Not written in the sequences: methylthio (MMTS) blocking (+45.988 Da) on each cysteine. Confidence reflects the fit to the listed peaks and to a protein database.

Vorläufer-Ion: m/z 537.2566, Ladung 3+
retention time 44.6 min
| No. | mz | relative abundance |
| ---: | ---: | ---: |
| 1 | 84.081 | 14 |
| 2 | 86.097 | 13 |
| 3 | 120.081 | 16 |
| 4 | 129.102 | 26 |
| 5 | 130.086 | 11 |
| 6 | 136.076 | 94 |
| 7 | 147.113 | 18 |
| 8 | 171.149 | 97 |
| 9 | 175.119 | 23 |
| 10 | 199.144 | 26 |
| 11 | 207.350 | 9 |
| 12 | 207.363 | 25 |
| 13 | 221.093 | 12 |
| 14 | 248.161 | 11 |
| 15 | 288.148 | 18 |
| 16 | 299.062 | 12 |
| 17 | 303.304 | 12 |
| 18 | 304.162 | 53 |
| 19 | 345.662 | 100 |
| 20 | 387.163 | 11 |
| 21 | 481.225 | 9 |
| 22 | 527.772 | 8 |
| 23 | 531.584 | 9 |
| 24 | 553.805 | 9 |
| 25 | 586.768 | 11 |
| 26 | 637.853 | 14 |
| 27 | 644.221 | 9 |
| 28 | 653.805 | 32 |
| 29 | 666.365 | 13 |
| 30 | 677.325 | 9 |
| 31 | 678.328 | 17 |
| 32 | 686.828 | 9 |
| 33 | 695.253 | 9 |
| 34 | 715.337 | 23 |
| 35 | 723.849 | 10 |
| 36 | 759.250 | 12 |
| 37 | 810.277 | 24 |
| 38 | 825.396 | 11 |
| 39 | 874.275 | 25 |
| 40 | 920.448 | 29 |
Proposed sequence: YGSIIDRDDRDER (confidence 99%)
Mods: none | Elemental formula: C65H104N22O26 | Calculated mass: 1608.7492 Da | Explained intensity: 51% | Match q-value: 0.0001 | Neutral mass: 1608.748 Da | Order taken from the database: S3-D6, R7-D8, R10-D11
Identified fragments: y5^2 = 345.66, Y immonium = 136.08, y2 = 304.16, b11^2 = 653.81, b8 = 920.45, y1 = 175.12, y12-NH3^2 = 715.34, y4^2 = 288.15, L/I immonium = 86.10, b2 = 221.09, int DRD = 387.16, y9-NH3^2 = 586.77, y12^2 = 723.85, y7^2 = 481.23, y11-NH3^2 = 686.83, precursor-NH3^3 = 531.58

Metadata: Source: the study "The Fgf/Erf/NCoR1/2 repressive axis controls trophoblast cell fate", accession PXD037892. The sample analysed here came from Mus musculus. Digestion enzyme: trypsin. The experiment used HCD for fragmentation.